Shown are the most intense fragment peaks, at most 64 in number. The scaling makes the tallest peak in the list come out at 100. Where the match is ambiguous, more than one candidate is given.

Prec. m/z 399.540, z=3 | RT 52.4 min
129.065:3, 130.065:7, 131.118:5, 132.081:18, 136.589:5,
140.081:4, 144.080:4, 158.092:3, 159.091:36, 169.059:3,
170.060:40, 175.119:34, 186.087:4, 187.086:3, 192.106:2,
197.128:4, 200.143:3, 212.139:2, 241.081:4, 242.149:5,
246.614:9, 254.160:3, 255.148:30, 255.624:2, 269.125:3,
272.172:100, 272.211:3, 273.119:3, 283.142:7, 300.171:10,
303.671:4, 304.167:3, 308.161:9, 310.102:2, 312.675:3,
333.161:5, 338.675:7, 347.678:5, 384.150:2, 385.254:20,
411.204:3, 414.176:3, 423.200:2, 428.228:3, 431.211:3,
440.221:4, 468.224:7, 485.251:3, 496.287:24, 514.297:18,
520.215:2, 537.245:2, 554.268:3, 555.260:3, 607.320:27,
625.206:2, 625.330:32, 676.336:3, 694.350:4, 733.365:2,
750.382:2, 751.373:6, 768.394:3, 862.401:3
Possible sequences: none found
Precursor neutral mass: 1195.598 Da

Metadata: Origin (species): Homo sapiens. Sample details: material: L-PRF conditioned medium; extract: conditioned medium, 3 kDa ultrafiltration. Peptides were produced with trypsin as the protease. Peptides were fragmented with HCD and the spectra were recorded on LTQ Orbitrap Elite.